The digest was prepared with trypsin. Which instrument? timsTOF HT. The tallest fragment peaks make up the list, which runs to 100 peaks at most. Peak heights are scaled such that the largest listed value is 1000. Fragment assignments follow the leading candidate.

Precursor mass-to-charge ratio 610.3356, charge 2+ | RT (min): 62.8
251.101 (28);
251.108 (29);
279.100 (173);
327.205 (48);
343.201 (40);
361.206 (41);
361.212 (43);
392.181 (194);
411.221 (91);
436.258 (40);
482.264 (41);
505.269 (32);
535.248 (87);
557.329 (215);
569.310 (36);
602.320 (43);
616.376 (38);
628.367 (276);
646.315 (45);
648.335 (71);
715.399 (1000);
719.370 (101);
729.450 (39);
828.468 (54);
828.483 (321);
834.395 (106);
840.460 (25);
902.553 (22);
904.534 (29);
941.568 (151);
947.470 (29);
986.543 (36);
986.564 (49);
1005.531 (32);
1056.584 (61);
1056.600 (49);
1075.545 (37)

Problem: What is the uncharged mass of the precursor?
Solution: In daltons, 1218.657, from (m/z − 1.00728) × 2.

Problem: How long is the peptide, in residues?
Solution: The peptide has 11 residues.

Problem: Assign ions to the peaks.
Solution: 251.10 (a2), 279.10 (b2), 343.20 (y3-H2O), 361.21 (y3), 392.18 (b3), 411.22 (internal PVVD), 505.27 (b4), 557.33 (y5), 628.37 (y6), 715.40 (y7), 828.48 (y8), 941.57 (y9), 1056.60 (y10)

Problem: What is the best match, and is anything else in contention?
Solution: YDLISAPVVDK [firm]

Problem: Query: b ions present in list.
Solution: b2, b3 and b4.

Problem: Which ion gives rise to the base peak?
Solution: m/z 715.399: y7, the last 7 residues (SAPVVDK), charge 1+.

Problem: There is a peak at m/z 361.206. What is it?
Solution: m/z 361.206 is labelled y3, which refers to the last 3 residues (VDK), charge 1+.

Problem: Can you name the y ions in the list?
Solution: y3, y5, y6, y7, y8, y9 and y10.